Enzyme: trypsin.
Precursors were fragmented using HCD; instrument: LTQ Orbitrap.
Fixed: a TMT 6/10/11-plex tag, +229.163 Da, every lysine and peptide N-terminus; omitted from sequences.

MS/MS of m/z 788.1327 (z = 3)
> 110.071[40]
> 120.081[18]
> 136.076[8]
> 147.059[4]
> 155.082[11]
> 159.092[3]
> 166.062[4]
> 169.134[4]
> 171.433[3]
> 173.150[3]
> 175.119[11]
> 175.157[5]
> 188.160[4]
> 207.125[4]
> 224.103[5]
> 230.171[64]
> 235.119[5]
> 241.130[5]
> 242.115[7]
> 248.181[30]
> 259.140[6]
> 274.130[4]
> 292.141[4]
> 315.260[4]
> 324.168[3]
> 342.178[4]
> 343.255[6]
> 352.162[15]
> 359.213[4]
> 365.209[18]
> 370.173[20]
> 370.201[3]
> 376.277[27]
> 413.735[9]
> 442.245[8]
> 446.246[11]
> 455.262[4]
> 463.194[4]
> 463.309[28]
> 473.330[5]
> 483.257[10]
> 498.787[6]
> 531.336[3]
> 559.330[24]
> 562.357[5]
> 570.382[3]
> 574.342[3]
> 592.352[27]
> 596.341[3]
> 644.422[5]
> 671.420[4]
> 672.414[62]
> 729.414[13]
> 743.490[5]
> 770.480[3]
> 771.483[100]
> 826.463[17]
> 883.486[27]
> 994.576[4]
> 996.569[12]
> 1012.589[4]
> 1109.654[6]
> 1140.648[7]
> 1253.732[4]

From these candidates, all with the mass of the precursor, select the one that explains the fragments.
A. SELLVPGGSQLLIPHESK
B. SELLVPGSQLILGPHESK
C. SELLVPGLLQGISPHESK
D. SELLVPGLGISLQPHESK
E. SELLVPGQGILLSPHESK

B, SELLVPGSQLILGPHESK. The b and y ion matches total 11 for A, 19 for B, 11 for C, 11 for D and 11 for E.

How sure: secure
Fragment ions: 376.28 y1, 463.31 y2, 592.35 y3, 729.41 y4, 365.21 y4^2+, 826.46 y5, 413.74 y5^2+, 883.49 y6, 442.25 y6^2+, 996.57 y7, 498.79 y7^2+, 1109.65 y8, 446.25 b2, 559.33 b3, 672.41 b4, 771.48 b5, 1012.59 b8, 1140.65 b9, 1253.73 b10, 574.34 y3-H2O, 994.58 b8-H2O, 531.34 a3, 644.42 a4, 743.49 a5, 155.08 int(PG), 207.13 int(PH-CO), 224.10 int(PGS-H2O), 235.12 int(PH), 242.12 int(PGS), 292.14 int(GPH), 370.17 int(PGSQ), 483.26 int(PGSQL), 596.34 int(PGSQLI), 110.07 imm. H, 230.17 intact tag